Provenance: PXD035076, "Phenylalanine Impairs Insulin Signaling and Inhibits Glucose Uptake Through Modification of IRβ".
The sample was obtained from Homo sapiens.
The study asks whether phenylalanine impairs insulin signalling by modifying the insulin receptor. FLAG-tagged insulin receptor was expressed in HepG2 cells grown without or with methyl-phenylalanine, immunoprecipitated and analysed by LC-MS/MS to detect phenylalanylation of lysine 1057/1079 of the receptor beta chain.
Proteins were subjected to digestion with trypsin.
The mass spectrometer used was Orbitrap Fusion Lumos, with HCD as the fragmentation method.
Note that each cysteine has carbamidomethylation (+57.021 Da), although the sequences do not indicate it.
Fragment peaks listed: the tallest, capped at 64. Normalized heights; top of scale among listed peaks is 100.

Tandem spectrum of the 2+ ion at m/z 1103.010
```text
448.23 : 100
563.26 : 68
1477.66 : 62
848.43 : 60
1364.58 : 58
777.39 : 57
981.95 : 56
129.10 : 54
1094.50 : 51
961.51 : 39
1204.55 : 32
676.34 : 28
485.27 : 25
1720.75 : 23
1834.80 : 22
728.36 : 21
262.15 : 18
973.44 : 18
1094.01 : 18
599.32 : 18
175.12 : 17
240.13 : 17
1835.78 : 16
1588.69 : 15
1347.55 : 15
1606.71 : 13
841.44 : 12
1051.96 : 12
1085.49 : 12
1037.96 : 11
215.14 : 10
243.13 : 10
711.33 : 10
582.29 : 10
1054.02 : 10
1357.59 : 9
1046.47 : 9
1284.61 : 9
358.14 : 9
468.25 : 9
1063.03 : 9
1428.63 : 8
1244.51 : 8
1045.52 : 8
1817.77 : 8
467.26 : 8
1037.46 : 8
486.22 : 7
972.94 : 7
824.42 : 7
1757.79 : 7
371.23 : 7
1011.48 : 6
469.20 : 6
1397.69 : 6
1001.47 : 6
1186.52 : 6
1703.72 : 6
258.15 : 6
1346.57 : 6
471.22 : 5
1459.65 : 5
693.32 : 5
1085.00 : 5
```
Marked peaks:
y1: 175.12
y2: 262.15
y3: 448.23
y4: 563.26
y5: 676.34
y6: 777.39
y7: 848.43
y8: 961.51
y9: 1204.55
y10: 1364.58
y11: 1477.66
y12: 1606.71
y13: 1720.75
y14: 1834.80
y15++: 981.95
y16++: 1046.47
b2: 243.13
b3: 371.23
b4: 485.27
b5: 599.32
b6: 728.36
b7: 841.44
b8: 1001.47
b9: 1244.51
b10: 1357.59
b11: 1428.63
b14: 1757.79
y10-H2O: 1346.57
y10-NH3: 1347.55
y11-H2O: 1459.65
y12-H2O: 1588.69
y13-NH3: 1703.72
y14-NH3: 1817.77
y15-H2O++: 972.94
y15-NH3++: 973.44
y16-H2O++: 1037.46
y16-NH3++: 1037.96
b4-H2O: 467.26
b4-NH3: 468.25
b5-NH3: 582.29
b6-NH3: 711.33
b7-NH3: 824.42
a2: 215.14
precursor-H3PO4++: 1054.02
precursor-H2O++: 1094.01
precursor-NH3++: 1094.50
int. EK-H2O: 240.13
int. EK: 258.15
int. NNE: 358.14
int. NNEL: 471.22
Sequences that fit: {"IEKNNELCY[+79.9663]LATIDWSR": "secure"}
Matched intensity: 87%
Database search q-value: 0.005
Protein: Insulin receptor (INSR, P06213)
Location: 146-162
Neutral mass: 2204.005 Da
Residues the ladder does not order: none